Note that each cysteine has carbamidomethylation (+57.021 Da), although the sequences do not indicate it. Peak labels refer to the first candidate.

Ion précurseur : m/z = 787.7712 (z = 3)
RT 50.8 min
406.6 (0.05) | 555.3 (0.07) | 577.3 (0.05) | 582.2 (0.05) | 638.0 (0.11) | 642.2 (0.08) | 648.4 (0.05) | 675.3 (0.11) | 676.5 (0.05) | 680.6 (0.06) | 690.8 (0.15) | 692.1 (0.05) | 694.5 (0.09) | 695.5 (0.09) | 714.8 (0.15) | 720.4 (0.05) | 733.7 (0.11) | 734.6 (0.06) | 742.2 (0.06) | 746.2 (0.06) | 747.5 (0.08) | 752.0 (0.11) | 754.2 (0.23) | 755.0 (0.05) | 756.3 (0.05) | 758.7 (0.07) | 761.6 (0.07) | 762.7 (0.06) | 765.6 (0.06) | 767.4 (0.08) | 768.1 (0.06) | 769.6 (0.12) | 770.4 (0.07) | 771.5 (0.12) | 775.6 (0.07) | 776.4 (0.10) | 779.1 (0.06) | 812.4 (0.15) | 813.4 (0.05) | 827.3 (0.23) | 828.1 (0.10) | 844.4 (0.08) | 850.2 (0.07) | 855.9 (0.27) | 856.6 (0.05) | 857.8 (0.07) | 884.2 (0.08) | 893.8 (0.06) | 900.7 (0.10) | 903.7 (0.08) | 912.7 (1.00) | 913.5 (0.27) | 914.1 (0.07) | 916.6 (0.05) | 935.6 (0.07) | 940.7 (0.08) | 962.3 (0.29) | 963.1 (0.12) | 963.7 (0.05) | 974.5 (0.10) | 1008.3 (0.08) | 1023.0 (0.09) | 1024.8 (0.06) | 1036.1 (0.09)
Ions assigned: 675.3 = y6, 676.5 = y6 iso1, 690.8 = y19^3+, 714.8 = y20^3+, 754.2 = y14^2+, 812.4 = y7, 813.4 = y7 iso1, 827.3 = y15^2+ or a8, 884.2 = y16^2+, 900.7 = b17^2+, 912.7 = y17^2+, 962.3 = y18^2+
Hits:
  YGAFVGLFPGKDALLHISQISK: almost certain
Modified residues: none | Chemical formula: C112H173N27O29 | Theoretical neutral mass: 2360.2893 Da | Mass error: +1.1 ppm | Matched intensity: 38% | Backbone bonds with an ion: 9 of 21 | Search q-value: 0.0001 | Protein: Polyribonucleotide nucleotidyltransferase (pnp, Q99UJ8)

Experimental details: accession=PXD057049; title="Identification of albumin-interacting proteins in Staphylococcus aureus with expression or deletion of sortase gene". Sample from Staphylococcus aureus. Enzyme: trypsin. Setup: LTQ Orbitrap Elite, CID. Fragment m/z values are accurate only to about 0.5.